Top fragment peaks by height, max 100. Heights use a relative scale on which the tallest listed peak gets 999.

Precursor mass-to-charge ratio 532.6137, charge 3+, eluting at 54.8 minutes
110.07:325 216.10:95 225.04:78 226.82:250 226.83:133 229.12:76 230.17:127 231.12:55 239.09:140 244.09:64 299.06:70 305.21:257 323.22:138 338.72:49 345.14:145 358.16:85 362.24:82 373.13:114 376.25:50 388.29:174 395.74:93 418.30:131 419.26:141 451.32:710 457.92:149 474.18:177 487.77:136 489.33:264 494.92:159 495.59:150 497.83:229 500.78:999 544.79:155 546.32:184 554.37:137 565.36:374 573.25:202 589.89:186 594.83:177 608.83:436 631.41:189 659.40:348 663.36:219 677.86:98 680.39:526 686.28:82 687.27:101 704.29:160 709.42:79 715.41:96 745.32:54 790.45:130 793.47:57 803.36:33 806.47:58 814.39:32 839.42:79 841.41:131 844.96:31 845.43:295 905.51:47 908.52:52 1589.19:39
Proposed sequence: TNEEVMVIDNK(tmtpro) - 0.99
Elemental formula: C61[13C]7H115N15[15N]2O24S
Cleavages seen: 9 of 10
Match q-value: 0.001
From protein: Putative regulator for granula-associated protein (Bd0223, Q6MR75)
Position in protein: 47-57
Protein's organism: Bdellovibrio bacteriovorus
Observed mass: 1594.819 Da
Labelled peaks: 216.10 is b2, 305.21 is cleaved tag, 345.14 is b3, 358.16 is int(EEV), 373.13 is int(NEE), 451.32 is y1, 474.18 is b4, 565.36 is y2, 573.25 is b5, 663.36 is y3-NH3, 680.39 is y3, 686.28 is b6-H2O, 687.27 is b6-NH3, 704.29 is b6, 793.47 is y4, 803.36 is b7

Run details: Proteolytic enzyme: trypsin. MS/MS acquired on Orbitrap Fusion Lumos.